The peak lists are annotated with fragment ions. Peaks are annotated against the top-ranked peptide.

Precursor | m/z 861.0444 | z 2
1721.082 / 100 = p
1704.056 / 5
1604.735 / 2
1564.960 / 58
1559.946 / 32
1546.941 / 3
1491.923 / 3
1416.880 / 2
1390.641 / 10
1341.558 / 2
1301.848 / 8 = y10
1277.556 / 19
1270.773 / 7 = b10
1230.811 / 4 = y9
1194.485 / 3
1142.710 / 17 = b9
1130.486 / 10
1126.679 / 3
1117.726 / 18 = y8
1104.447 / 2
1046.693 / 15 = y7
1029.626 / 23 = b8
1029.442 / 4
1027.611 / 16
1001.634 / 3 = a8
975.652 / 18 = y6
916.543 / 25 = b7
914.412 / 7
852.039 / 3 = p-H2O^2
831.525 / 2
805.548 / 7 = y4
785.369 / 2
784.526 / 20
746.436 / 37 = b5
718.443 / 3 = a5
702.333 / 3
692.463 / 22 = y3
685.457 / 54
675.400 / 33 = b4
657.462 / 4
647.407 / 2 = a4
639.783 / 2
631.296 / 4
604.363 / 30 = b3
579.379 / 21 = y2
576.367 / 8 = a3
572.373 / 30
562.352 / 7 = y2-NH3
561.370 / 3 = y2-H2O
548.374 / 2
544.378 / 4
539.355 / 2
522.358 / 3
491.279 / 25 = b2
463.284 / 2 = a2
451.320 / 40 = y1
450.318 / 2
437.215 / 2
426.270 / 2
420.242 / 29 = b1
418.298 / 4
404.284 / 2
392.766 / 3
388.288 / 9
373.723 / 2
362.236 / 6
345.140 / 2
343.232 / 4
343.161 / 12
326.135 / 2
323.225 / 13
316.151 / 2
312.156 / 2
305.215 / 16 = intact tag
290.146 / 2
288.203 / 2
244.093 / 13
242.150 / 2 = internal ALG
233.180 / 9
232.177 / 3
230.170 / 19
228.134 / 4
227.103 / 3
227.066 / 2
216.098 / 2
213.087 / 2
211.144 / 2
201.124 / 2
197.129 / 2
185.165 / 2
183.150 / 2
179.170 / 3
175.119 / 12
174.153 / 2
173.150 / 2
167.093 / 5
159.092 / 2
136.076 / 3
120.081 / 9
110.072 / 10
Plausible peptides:
1) [TMTpro]-DAIAALGLLQK[TMTpro]	0.99
Molecular formula: C66[13C]14H139N15[15N]4O21
Precursor mass error: -0.1 ppm
Backbone bonds with an ion: 9 of 10
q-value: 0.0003
Protein's organism: Python bivittatus
Neutral mass: 1720.074 Da
Stretches of unproven order: L6-G7

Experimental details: The sample analysed here came from Python bivittatus. Experimental condition: material: heart ventricle tissue; mixed: pooled feeding timepoints (TMT multiplex). The proteins had been digested by trypsin. Run on Q Exactive HF-X. The peak lists were processed by MaxQuant, which moves fragments of known charge to their 1+ m/z.